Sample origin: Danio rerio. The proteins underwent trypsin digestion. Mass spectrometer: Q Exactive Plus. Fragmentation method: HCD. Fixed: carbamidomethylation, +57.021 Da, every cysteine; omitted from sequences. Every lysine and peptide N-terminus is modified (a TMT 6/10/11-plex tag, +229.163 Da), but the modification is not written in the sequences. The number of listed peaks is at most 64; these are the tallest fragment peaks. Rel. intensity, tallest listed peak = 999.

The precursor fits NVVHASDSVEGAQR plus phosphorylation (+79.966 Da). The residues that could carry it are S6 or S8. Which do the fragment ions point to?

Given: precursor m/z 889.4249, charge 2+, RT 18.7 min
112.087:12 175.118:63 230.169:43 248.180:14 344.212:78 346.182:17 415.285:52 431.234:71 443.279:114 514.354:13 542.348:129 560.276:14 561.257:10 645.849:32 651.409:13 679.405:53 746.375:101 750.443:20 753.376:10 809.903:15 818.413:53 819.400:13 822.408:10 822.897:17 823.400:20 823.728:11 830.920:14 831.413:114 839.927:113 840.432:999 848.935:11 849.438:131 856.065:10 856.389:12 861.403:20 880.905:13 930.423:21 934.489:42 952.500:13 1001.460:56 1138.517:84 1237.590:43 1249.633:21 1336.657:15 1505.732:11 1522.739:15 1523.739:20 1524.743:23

S6 is the modified position, so the peptide reads NVVHAS(+79.97)DSVEGAQR. On the basis of y7 at 746.375 and y8 at 861.403, the site that fits is S6, not S8.

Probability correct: 98%
Annotated peaks: 112.087 Imm-R-NH3, 175.118 y1, 230.169 intact tag, 344.212 b1, 415.285 a2, 431.234 y4, 443.279 b2, 514.354 a3, 542.348 b3, 560.276 y5, 651.409 a4, 679.405 b4, 746.375 y7, 750.443 b5, 753.376 b13-H3PO4^2, 840.432 parent-H3PO4^2, 861.403 y8, 880.905 parent-NH3^2, 930.423 y9-H3PO4, 934.489 b7-H3PO4, 1001.460 y10-H3PO4, 1138.517 y11-H3PO4, 1237.590 y12-H3PO4, 1249.633 b10-H3PO4, 1336.657 y13-H3PO4